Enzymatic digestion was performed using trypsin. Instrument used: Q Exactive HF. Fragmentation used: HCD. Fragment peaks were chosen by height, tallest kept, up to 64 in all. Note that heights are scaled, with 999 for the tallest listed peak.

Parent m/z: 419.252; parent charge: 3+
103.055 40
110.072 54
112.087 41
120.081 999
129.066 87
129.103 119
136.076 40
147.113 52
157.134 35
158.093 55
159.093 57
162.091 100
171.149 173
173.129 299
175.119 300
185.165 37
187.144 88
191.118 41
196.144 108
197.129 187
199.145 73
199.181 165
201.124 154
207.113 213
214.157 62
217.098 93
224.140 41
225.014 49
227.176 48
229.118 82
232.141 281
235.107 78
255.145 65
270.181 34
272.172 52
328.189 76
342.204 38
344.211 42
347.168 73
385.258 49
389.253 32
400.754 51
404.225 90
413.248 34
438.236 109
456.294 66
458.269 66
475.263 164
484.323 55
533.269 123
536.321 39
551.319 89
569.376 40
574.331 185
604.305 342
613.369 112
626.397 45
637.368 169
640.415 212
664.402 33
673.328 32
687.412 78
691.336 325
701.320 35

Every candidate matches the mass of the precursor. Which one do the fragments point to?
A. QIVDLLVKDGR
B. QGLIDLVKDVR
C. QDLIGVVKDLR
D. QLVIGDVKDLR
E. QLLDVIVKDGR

A
Ion matches (b and y): 9 for A, 1 for B, 1 for C, 2 for D and 7 for E.

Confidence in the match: 99%
Assigned peaks: 175.119 [y1], 232.141 [y2], 574.331 [y5], 475.263 [y4], 438.236 [b4-H2O], 551.319 [b5-H2O], 687.412 [y6], 328.189 [IVD internal], 347.168 [y3], 458.269 [y8++], 214.157 [a2], 158.093 [y1-NH3], 400.754 [y7++], 344.211 [y6++], 224.140 [b2-H2O], 112.087 [R-NH3 immonium], 342.204 [DLL internal], 413.248 [precursor-H2O+++], 664.402 [b6-H2O]
Looks chimeric with: VVALALPR, 2+, precursor 419.78. Ions: 199.145 [b2], 270.181 [b3], 272.172 [y2], 385.258 [y3], 456.294 [y4], 569.376 [y5], 640.415 [y6]